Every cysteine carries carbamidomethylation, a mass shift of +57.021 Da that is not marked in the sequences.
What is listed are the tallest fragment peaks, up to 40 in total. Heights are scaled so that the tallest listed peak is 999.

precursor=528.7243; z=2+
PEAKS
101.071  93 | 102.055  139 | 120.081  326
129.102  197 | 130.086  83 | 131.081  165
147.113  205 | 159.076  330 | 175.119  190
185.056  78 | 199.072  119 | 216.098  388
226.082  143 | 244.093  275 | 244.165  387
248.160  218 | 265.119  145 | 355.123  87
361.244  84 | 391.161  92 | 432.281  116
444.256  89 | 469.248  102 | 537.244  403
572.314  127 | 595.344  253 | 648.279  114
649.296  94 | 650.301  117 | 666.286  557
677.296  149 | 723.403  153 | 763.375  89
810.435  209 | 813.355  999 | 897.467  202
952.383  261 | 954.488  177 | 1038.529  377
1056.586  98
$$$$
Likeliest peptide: NEFETCTR [almost certain, 99%]
Chemical formula: C42H65N13O17S
Calculated monoisotopic mass: 1055.4342 Da
Explained intensity: 43%
Bonds covered: 4 of 7
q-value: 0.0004
Measured neutral mass: 1055.434 Da
Order taken from the database: N1-E2, T5-T7
Peak labels: 102.055 = imm. E, 120.081 = imm. F, 175.119 = y1, 216.098 = a2, 226.082 = b2-18, 244.093 = b2, 391.161 = b3, 537.244 = y4, 648.279 = y5-18, 666.286 = y5, 813.355 = y6

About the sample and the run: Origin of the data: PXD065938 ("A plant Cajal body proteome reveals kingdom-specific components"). In terms of species, the sample is from Nicotiana benthamiana. Digest: trypsin. Charge deconvolution was applied to those fragments whose charge was readable.